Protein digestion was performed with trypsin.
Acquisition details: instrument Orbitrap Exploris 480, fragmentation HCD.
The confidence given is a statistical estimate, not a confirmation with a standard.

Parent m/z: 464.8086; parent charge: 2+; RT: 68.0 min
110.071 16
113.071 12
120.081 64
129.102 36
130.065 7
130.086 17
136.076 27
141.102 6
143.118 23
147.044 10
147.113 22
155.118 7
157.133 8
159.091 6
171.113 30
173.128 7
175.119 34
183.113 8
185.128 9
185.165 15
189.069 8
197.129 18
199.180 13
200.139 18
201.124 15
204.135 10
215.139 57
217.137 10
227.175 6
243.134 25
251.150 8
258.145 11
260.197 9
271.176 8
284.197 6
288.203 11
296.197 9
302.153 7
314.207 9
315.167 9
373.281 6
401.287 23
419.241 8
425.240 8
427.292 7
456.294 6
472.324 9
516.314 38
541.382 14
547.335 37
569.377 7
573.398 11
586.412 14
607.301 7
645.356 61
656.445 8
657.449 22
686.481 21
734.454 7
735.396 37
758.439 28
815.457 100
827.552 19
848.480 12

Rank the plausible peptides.
IEISLLLK, near certain

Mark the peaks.
y1 147.11, y2 260.20, y3 373.28, y5 573.40, y6 686.48, b2 243.13, y1-H2O 129.10, y1-NH3 130.09, b4-H2O 425.24, a2 215.14, parent-NH3 2+ 456.29

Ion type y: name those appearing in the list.
y1, y2, y3, y5 and y6.

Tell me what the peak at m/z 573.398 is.
The identity of the m/z 573.398 peak is y5: the last 5 residues (SLLLK), charge 1+.

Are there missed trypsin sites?
None.